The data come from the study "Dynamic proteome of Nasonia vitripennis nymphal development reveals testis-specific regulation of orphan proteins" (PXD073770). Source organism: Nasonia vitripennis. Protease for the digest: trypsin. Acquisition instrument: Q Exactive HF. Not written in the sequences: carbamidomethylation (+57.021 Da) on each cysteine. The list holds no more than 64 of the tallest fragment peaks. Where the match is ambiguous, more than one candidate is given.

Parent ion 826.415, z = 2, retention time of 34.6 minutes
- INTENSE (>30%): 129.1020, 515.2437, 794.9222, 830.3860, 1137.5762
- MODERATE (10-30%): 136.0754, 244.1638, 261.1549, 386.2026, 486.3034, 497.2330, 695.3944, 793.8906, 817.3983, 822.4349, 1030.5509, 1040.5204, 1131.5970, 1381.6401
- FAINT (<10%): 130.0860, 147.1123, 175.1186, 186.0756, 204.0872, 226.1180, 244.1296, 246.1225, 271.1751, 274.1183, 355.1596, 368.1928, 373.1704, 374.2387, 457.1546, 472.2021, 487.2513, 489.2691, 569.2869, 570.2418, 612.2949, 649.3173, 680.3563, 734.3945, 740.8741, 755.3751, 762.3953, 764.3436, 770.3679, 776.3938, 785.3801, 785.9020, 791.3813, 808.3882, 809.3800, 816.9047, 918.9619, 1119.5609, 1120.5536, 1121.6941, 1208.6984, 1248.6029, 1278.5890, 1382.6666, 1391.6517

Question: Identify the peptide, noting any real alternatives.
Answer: AAKDEPPLPEDDINK
Certainty: high, 99%

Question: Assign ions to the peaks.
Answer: 147.1123 [y1], 261.1549 [y2], 374.2387 [y3], 489.2691 [y4], 830.3860 [y7], 1040.5204 [y9], 1137.5762 [y10], 569.2869 [y10++], 1381.6401 [y12], 755.3751 [y13++], 271.1751 [b3], 386.2026 [b4], 515.2437 [b5], 612.2949 [b6], 822.4349 [b8], 1278.5890 [b12], 1391.6517 [b13], 129.1020 [y1-H2O], 130.0860 [y1-NH3], 244.1296 [y2-NH3], 1119.5609 [y10-H2O], 1120.5536 [y10-NH3], 1248.6029 [y11-H2O], 368.1928 [b4-H2O], 497.2330 [b5-H2O], 487.2513 [a5], 817.3983 [prec-H2O++], 355.1596 [internal KDE-H2O], 373.1704 [internal KDE], 457.1546 [internal PEDD], 570.2418 [internal PEDDI], 649.3173 [internal PPLPED]

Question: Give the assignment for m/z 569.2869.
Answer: The peak at m/z 569.2869 is the ion y10++, which here means the last 10 residues (PPLPEDDINK), charge 2+.

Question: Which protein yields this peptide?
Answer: Eukaryotic translation initiation factor 3 subunit H (100120190, A0A7M7LLN4), residues 268 to 282.

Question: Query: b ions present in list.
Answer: b3, b4, b5, b6, b8, b12 and b13.